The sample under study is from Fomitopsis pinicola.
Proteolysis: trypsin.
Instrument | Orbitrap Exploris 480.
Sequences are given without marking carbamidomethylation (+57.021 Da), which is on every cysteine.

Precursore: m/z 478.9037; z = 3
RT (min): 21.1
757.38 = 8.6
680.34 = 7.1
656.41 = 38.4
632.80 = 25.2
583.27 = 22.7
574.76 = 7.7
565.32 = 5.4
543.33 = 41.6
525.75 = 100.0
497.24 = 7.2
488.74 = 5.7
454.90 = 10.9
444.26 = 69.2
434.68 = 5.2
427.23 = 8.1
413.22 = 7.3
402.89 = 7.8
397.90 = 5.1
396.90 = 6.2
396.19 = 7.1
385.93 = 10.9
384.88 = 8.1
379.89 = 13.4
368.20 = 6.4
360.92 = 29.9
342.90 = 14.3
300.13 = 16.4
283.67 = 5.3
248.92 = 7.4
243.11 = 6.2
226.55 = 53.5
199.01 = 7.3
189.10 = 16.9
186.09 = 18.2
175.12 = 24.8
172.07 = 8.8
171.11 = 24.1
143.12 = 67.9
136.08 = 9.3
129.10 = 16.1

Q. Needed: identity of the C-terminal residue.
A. R (arginine).

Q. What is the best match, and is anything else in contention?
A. {"AVVDGPESDAYRR": "very high, 99%"}

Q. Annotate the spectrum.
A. imm(Y) 136.08; a2 143.12; b2 171.11; y1 175.12; y8++ 497.24; y9++ 525.75; y4 565.32; y10-NH3++ 574.76; y10++ 583.27; y11++ 632.80

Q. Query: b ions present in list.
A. b2.